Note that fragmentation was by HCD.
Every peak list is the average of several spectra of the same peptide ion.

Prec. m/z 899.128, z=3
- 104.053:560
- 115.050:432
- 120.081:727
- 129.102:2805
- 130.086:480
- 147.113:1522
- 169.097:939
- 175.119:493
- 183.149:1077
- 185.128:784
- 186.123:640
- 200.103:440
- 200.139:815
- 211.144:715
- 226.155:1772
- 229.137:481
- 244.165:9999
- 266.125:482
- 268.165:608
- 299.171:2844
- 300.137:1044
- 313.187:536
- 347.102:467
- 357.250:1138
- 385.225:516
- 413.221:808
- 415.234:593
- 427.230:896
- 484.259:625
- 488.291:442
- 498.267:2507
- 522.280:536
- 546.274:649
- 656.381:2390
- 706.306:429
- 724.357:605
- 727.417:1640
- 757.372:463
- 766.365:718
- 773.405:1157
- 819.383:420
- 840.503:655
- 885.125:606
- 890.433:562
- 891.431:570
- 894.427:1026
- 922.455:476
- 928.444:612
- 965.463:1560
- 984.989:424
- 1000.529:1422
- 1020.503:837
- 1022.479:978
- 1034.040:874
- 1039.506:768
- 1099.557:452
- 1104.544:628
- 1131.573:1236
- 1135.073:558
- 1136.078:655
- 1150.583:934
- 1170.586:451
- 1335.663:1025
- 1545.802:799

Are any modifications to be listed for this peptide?
Yes, list carbamylation on the N-terminus and carbamidomethylation on C17.

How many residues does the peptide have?
It contains 25 residues.

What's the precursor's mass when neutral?
That works out to 2694.362 Da: (m/z − 1.00728) × 3.

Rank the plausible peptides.
[Carbamyl]-ALAQAMHQAGKPLGFMC[Carbamidomethyl]IAPAMLPK
Confidence in the match: firm
Other contenders: none

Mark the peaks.
y2	244.165
b3	299.171
y1-H2O	129.102
b5	498.267
y6	656.381
y2-H2O	226.155
y7	727.417
b9	965.463
y1	147.113
y9	1000.529
y10	1131.573
y14(2+)	773.405
y3	357.250
internal PL-CO	183.149
internal PAM	300.137
b8	894.427
y12	1335.663
b10	1022.479
internal AP	169.097
b11	1150.583
b4	427.230
y19(2+)	1034.040
b19(2+)	1020.503
a2	200.139
internal PAML	413.221
y14	1545.802
internal LA	185.128
immonium F	120.081
b7	766.365
internal PL	211.144
y8	840.503
internal PLGFM	546.274
internal GK	186.123
b21(2+)	1104.544
b17(2+)	928.444
internal PLG	268.165
internal PLGF	415.234
immonium M	104.053
y21(2+)	1135.073
internal LAQ	313.187
internal QAGK	385.225
internal HQ	266.125
y1-NH3	130.086
y20(2+)	1099.557
y4	488.291
internal AQ	200.103
b1	115.050
internal PLGFMC[Carbamidomethyl]	706.306
b18(2+)	984.989

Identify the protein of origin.
Glyoxalase ElbB (elbB, P0ABU5), residues 119 to 143.

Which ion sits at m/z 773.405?
The peak at m/z 773.405 is the ion y14(2+), which here means the last 14 residues (PLGFMCIAPAMLPK), charge 2+.

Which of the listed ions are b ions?
b1, b3, b4, b5, b7, b8, b9, b10, b11, b17, b18, b19 and b21.